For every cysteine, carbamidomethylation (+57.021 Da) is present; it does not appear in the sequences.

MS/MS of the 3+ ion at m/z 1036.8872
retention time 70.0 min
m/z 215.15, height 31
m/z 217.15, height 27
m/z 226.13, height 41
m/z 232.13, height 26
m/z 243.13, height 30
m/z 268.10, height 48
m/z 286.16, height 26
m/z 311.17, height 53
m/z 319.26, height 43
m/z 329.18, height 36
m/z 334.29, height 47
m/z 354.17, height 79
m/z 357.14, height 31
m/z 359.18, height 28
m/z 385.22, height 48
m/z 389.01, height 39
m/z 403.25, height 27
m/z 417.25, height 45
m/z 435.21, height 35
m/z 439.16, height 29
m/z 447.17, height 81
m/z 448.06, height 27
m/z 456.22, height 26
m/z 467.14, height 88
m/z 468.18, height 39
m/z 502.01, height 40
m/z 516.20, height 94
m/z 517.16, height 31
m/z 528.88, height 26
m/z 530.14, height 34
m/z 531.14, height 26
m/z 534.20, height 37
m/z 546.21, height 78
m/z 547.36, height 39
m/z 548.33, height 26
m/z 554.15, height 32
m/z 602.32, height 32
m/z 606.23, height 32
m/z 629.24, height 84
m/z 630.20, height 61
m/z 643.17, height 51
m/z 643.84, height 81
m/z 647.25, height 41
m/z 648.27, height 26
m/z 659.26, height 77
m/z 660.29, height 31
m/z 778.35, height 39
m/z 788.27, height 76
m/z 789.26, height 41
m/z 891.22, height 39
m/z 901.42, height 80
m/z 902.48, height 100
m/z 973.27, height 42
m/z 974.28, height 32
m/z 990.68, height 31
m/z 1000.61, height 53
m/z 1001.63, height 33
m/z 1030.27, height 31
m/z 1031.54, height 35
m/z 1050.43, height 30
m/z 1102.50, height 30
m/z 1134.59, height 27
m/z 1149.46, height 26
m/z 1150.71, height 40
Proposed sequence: LTIGYVPQQISSFNAGFPSTVLELVQSGR, good, 90%
Precursor mass error: +3.4 ppm; Bonds covered: 10 of 28; Species: Bacillus subtilis; Observed mass: 3107.640 Da
Peak identities:
m/z 215.15, height 31, ion b2
m/z 217.15, height 27, ion ?
m/z 226.13, height 41, ion ?
m/z 232.13, height 26, ion y2
m/z 243.13, height 30, ion ?
m/z 268.10, height 48, ion ?
m/z 286.16, height 26, ion ?
m/z 311.17, height 53, ion ?
m/z 319.26, height 43, ion y3
m/z 329.18, height 36, ion ?
m/z 334.29, height 47, ion ?
m/z 354.17, height 79, ion ?
m/z 357.14, height 31, ion ?
m/z 359.18, height 28, ion ?
m/z 385.22, height 48, ion b4
m/z 389.01, height 39, ion ?
m/z 403.25, height 27, ion ?
m/z 417.25, height 45, ion ?
m/z 435.21, height 35, ion ?
m/z 439.16, height 29, ion ?
m/z 447.17, height 81, ion y4
m/z 448.06, height 27, ion y4 isotope
m/z 456.22, height 26, ion ?
m/z 467.14, height 88, ion ?
m/z 468.18, height 39, ion ?
m/z 502.01, height 40, ion ?
m/z 516.20, height 94, ion ?
m/z 517.16, height 31, ion ?
m/z 528.88, height 26, ion ?
m/z 530.14, height 34, ion ?
m/z 531.14, height 26, ion ?
m/z 534.20, height 37, ion ?
m/z 546.21, height 78, ion y5
m/z 547.36, height 39, ion ?
m/z 548.33, height 26, ion ?
m/z 554.15, height 32, ion ?
m/z 602.32, height 32, ion ?
m/z 606.23, height 32, ion ?
m/z 629.24, height 84, ion ?
m/z 630.20, height 61, ion ?
m/z 643.17, height 51, ion ?
m/z 643.84, height 81, ion ?
m/z 647.25, height 41, ion b6
m/z 648.27, height 26, ion ?
m/z 659.26, height 77, ion y6
m/z 660.29, height 31, ion y6 isotope
m/z 778.35, height 39, ion ?
m/z 788.27, height 76, ion y7
m/z 789.26, height 41, ion y7 isotope
m/z 891.22, height 39, ion ?
m/z 901.42, height 80, ion y8
m/z 902.48, height 100, ion ?
m/z 973.27, height 42, ion ?
m/z 974.28, height 32, ion ?
m/z 990.68, height 31, ion ?
m/z 1000.61, height 53, ion y9 or b9
m/z 1001.63, height 33, ion ?
m/z 1030.27, height 31, ion ?
m/z 1031.54, height 35, ion ?
m/z 1050.43, height 30, ion ?
m/z 1102.50, height 30, ion ?
m/z 1134.59, height 27, ion ?
m/z 1149.46, height 26, ion ?
m/z 1150.71, height 40, ion ?

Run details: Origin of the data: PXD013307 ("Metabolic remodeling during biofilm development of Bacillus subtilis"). The biological source of the sample is Bacillus subtilis subsp. subtilis NCIB 3610 = ATCC 6051 = DSM 10. Sample details: strain: NCIB 3610; material: pellicle biofilm cells; time: 32 h. Digested with trypsin. Peptide fragmentation: HCD. Fragment tolerance: 0.5 m/z.